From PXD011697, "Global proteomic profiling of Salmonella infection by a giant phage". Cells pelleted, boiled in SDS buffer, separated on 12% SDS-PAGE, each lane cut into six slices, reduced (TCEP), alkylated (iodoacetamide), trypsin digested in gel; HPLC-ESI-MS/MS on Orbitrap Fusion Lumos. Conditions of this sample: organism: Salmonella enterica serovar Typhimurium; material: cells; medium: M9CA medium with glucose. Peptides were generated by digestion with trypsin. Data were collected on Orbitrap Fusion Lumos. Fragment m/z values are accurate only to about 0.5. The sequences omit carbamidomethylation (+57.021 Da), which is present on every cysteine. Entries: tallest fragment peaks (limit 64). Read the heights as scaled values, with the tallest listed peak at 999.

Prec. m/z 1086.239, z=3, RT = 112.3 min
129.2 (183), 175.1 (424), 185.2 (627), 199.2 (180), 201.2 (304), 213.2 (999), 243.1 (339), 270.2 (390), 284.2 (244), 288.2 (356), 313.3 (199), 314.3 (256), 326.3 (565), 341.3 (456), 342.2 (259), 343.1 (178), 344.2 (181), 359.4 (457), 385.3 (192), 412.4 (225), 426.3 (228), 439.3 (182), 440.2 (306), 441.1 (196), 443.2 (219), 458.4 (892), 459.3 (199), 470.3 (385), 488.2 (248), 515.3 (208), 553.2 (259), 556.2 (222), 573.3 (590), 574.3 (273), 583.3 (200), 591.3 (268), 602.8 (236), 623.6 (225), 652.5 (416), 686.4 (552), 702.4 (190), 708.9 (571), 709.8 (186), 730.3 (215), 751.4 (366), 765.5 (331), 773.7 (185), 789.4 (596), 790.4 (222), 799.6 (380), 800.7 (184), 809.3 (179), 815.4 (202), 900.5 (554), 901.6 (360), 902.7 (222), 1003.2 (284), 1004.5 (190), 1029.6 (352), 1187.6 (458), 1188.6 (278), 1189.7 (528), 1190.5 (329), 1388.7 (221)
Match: IVILPHQDLCPDGAVLEAQTGETILDVALR, good
Modified residues: only the fixed ones
Calculated mass: 3255.7173 Da
Order taken from the database: I1-V2, P5-C10, P11-A14, V15-Q19, T20-E22
Explained peaks:
175.1 → y1
185.2 → a2
213.2 → b2
270.2 → y2-H2O
288.2 → y2
326.3 → b3
341.3 → y3-H2O
359.4 → y3
439.3 → b4
458.4 → y4
459.3 → y4 isotope
515.3 → b9++ or y9++
556.2 → y5-NH3
573.3 → y5
574.3 → y5 isotope
686.4 → y6
765.5 → b14++
799.6 → y7
800.7 → y7 isotope
815.4 → y15++ or b15++
900.5 → y8
901.6 → y8 isotope
1029.6 → y9 or b9
1187.6 → y11
1188.6 → y11 isotope
1189.7 → b10
1190.5 → b10 isotope